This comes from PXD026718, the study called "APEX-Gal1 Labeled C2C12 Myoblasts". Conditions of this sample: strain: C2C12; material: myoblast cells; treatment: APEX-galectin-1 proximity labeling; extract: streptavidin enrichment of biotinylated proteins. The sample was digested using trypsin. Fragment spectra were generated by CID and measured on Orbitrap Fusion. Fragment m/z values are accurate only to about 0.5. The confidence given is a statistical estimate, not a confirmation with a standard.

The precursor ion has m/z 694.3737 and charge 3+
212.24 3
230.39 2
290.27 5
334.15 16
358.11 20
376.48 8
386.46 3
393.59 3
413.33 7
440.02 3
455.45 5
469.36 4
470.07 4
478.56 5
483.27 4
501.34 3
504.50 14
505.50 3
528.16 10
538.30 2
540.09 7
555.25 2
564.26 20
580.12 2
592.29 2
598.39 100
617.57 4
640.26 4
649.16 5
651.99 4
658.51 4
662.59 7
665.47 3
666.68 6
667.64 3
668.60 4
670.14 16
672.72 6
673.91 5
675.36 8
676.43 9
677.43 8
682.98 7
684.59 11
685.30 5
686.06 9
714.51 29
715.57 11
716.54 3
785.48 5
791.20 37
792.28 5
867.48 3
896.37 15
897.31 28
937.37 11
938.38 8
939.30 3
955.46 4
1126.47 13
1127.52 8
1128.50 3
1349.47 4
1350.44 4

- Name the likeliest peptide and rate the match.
  EC[+57.0215]PNPK[+229.1629]PDEAPLQK[+229.1629] [0.99]

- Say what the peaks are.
  290.27 → b2+
358.11 → y4++
376.48 → y1+
393.59 → y5++
478.56 → b6++
483.27 → b4-H2O+
501.34 → b4+
504.50 → y2+
505.50 → y2+ iso1
564.26 → y8++
598.39 → b5+
617.57 → y3+
649.16 → b9++
675.36 → b10-H2O++
684.59 → b10++
714.51 → y4+
715.57 → y4+ iso1
791.20 → y10++
1126.47 → y8+
1127.52 → y8+ iso1

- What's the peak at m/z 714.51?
  m/z 714.51 is due to y4+, that is, the last 4 residues (PLQK), charge 1+.

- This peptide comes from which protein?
  Semaphorin-7A (Sema7a, Q9QUR8), residues 538 to 551.

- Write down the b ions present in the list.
  b2, b4, b5, b6, b9 and b10.